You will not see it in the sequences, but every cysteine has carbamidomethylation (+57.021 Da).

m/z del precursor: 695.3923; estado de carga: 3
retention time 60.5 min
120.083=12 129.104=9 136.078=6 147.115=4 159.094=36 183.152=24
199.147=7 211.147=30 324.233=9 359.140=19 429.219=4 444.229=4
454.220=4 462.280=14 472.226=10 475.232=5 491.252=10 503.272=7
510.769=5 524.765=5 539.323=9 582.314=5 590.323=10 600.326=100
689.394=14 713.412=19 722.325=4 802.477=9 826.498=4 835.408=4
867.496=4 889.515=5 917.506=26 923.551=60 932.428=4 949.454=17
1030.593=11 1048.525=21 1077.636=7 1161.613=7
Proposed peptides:
1) YKEWDLNVLPIIPPQMK (high)
Modified residues: none | Formula: C99H154N22O25S | Calculated monoisotopic mass: 2083.1176 Da | Error: +18.0 ppm | Species: Brochothrix thermosphacta
Peak assignments:
120.083=12[?] 129.104=9[y1-H2O] 136.078=6[immonium Y] 147.115=4[y1] 159.094=36[immonium W] 183.152=24[internal LP-CO]
199.147=7[?] 211.147=30[internal LP] 324.233=9[internal LPI] 359.140=19[?] 429.219=4[?] 444.229=4[internal KEW]
454.220=4[internal PPQM] 462.280=14[y8^2+] 472.226=10[?] 475.232=5[b7^2+] 491.252=10[?] 503.272=7[y4]
510.769=5[?] 524.765=5[b8^2+] 539.323=9[?] 582.314=5[?] 590.323=10[?] 600.326=100[y5]
689.394=14[?] 713.412=19[y6] 722.325=4[b5] 802.477=9[?] 826.498=4[y7] 835.408=4[b6]
867.496=4[?] 889.515=5[?] 917.506=26[?] 923.551=60[y8] 932.428=4[b7-NH3] 949.454=17[b7]
1030.593=11[?] 1048.525=21[b8] 1077.636=7[?] 1161.613=7[b9]

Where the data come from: Conditions of this sample: material: bacterial cells; medium: meat simulation medium; time: exponential growth phase. The peptides result from digestion with trypsin. How were the spectra acquired? On Q Exactive HF-X, using HCD.